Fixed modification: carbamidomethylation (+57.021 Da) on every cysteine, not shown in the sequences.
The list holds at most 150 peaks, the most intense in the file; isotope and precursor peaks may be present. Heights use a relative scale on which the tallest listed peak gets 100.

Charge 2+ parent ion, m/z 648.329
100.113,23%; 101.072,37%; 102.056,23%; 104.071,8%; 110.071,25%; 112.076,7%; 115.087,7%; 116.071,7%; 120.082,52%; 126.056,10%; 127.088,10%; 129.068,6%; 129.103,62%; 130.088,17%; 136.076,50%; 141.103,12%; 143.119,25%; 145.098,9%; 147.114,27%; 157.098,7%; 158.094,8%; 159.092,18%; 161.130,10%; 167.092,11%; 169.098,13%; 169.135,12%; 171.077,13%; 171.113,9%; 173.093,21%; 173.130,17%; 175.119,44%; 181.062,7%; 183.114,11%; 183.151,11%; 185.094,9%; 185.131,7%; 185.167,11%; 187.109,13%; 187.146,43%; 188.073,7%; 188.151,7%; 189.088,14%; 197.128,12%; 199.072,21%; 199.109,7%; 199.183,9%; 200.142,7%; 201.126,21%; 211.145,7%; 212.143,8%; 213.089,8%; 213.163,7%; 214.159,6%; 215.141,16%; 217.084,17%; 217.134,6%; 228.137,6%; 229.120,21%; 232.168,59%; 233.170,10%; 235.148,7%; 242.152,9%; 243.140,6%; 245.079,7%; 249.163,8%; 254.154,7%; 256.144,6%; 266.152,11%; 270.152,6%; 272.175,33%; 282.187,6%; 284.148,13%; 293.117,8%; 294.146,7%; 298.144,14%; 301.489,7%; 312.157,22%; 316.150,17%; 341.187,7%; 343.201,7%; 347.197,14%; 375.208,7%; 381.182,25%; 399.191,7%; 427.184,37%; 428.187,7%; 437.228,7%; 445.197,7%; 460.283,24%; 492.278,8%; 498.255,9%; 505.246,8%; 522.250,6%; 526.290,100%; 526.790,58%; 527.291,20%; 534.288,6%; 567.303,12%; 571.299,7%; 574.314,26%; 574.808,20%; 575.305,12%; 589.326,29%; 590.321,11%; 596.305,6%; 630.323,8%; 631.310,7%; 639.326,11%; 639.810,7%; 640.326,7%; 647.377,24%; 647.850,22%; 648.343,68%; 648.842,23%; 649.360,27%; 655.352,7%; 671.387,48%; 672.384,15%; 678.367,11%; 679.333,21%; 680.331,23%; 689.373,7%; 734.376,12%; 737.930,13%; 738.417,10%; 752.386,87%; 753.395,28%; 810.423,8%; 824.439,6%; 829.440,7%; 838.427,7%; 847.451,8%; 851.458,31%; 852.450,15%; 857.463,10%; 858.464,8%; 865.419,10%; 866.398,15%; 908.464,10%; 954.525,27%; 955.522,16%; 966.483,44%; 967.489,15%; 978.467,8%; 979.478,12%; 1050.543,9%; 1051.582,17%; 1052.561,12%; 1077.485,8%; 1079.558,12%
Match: no reliable match

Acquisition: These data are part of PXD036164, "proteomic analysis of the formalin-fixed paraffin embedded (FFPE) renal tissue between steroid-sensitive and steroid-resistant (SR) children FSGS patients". Sample source (organism): Homo sapiens. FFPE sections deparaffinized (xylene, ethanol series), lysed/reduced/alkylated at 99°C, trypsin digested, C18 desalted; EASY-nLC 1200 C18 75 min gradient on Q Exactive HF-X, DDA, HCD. Sample details: material: kidney biopsy, formalin-fixed paraffin-embedded; clinical group: focal segmental glomerulosclerosis (children). The proteins had been digested by trypsin. Fragmentation | HCD.